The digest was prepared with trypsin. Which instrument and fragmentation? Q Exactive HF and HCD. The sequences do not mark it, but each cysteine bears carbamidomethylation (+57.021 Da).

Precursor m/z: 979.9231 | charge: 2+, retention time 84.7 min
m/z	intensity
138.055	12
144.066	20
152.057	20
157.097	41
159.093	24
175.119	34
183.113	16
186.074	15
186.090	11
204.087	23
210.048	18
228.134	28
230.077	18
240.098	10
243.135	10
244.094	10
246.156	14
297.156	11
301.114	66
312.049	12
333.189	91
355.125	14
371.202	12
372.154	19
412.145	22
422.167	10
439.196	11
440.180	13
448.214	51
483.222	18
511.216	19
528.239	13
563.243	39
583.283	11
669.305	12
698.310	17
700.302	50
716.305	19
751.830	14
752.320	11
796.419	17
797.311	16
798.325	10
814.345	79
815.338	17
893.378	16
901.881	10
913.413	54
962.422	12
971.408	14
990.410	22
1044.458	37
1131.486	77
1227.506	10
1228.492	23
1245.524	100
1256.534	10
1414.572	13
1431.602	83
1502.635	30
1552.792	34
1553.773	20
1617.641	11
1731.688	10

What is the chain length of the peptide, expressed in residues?
It contains 18 residues.

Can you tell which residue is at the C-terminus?
Arginine (R)

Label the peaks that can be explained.
| m/z | ion |
|---|---|
| 175.12 | y1 +R |
| 246.16 | y2 +A |
| 333.19 | y3 +S |
| 448.21 | y4 +D |
| 563.24 | y5 +D |
| 700.30 | y6 +H |
| 814.35 | y7 +N |
| 913.41 | y8 +V |
| 1044.46 | y9 +M |
| 1131.49 | y10 +S |
| 1245.52 | y11 +N |
| 1431.60 | y12 +W |
| 716.31 | y12²⁺ |
| 1502.64 | y13 +A |
| 751.83 | y13²⁺ |
| 901.88 | y16²⁺ +AND |
| 157.10 | b2 +GV |
| 228.13 | b3 +A |
| 528.24 | b6 +NDA |
| 797.31 | y7-NH3 |
| 1227.51 | y11-H2O |
| 1228.49 | y11-NH3 |
| 1414.57 | y12-NH3 |
| 893.38 | y16-NH3²⁺ |
| 439.20 | b5-H2O |
| 440.18 | b5-NH3 |
| 511.22 | b6-NH3 |
| 971.41 | precursor-NH3²⁺ |
| 230.08 | int. ND |
| 301.11 | int. AND |
| 372.15 | int. ANDA |
| 159.09 | imm(W) |

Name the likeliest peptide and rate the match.
GVANDAWNSMVNHDDSAR 0.99